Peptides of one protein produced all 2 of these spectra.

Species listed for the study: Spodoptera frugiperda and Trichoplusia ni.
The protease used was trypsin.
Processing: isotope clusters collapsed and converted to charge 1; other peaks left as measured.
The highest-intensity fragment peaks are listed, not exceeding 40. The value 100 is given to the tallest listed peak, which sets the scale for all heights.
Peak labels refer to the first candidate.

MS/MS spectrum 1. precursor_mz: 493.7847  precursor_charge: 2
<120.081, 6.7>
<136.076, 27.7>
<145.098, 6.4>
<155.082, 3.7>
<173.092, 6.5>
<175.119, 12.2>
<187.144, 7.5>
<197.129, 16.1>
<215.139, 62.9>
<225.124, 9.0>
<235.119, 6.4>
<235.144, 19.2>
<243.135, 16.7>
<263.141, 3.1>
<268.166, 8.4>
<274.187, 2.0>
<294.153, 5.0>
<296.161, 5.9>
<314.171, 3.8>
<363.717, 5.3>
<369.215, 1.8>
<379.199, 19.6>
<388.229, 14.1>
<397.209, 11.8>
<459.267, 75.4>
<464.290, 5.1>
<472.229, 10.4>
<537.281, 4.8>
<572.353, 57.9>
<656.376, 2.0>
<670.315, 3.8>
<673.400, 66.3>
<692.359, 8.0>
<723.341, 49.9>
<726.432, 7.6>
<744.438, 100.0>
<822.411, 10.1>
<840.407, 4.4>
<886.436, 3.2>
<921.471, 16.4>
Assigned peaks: 175.12 [y1], 274.19 [y2], 388.23 [y3], 459.27 [y4], 572.35 [y5], 673.40 [y6], 744.44 [y7], 243.14 [b2], 314.17 [b3], 656.38 [y6-NH3], 726.43 [y7-H2O], 363.72 [y7-H2O++], 225.12 [b2-H2O], 296.16 [b3-H2O], 397.21 [b4-H2O], 215.14 [a2], 145.10 [internal AT-CO], 155.08 [internal AT-H2O], 173.09 [internal AT]
Best candidate: ELATLANVR
Confidence: secure

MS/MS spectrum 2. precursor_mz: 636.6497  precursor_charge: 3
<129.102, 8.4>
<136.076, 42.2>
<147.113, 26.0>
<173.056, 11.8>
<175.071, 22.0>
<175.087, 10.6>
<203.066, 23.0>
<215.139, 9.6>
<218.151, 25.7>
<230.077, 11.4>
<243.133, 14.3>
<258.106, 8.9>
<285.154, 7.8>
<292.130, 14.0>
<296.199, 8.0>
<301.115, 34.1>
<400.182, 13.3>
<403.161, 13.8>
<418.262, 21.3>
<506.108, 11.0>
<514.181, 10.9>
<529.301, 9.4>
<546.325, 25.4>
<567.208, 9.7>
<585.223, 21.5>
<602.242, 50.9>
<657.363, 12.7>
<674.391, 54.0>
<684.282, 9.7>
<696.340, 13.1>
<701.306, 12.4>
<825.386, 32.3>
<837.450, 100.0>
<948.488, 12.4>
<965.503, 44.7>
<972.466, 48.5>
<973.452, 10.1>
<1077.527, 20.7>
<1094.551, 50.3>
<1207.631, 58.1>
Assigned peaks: 147.11 [y1], 218.15 [y2], 418.26 [y4], 546.33 [y5], 674.39 [y6], 837.45 [y7], 965.50 [y8], 1094.55 [y9], 1207.63 [y10], 203.07 [b2], 602.24 [b6], 701.31 [b7], 129.10 [y1-H2O], 529.30 [y5-NH3], 657.36 [y6-NH3], 948.49 [y8-NH3], 1077.53 [y9-NH3], 514.18 [b5-NH3], 585.22 [b6-NH3], 684.28 [b7-NH3], 175.07 [a2], 215.14 [internal LE-CO], 230.08 [internal DN], 243.13 [internal LE], 258.11 [internal EQ], 285.15 [internal NAV], 292.13 [internal QY], 301.12 [internal DNA], 400.18 [internal VDNA], 136.08 [Y immonium]
Best candidate: DSVDNAVLEQYQQSIAK
Confidence: secure

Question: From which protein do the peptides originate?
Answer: LOW QUALITY PROTEIN: patronin-like (LOC113493110, A0A7E5VEM0, Trichoplusia ni).